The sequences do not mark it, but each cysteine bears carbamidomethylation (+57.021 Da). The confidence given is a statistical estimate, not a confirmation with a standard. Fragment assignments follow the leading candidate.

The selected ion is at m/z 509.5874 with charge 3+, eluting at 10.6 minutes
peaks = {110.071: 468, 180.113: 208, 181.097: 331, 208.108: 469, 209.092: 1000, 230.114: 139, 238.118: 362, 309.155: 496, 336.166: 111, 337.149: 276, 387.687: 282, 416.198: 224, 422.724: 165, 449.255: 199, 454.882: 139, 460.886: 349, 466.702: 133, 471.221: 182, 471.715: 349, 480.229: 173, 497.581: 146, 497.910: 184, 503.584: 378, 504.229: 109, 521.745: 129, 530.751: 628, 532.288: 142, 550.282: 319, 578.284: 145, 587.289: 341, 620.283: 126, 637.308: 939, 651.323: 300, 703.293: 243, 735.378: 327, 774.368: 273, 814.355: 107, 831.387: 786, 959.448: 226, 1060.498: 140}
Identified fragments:
y4 550.28
y5 +S 637.31
y6 +H 774.37
y6 2+ 387.69
y7 +G 831.39
y7 2+ 416.20
y8 +Q 959.45
y8 2+ 480.23
y9 +T 1060.50
y9 2+ 530.75
y10 2+ +L 587.29
y12 2+ +GA 651.32
y5-NH3 620.28
y7-NH3 814.36
y8-H2O 2+ 471.22
y8-NH3 2+ 471.72
y9-H2O 2+ 521.75
y10-H2O 2+ 578.28
b2-H2O 208.11
b2-NH3 209.09
b4-H2O 336.17
b4-NH3 337.15
b5-H2O 449.26
b8-H2O 735.38
precursor-H2O 3+ 503.58
internal TQ 230.11
H immonium 110.07
Match: QPGALTQGHSCSRK, confident, 99%
Mods: only the fixed ones | Molecular formula: C61H103N23O21S | Theoretical neutral mass: 1525.7420 Da | Precursor error: -1.0 ppm | Cleavages seen: 8 of 13 | Observed mass: 1525.740 Da

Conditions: Sample details: run type: standard. Which fragmentation method? HCD. These are synthetic peptides, not a digest.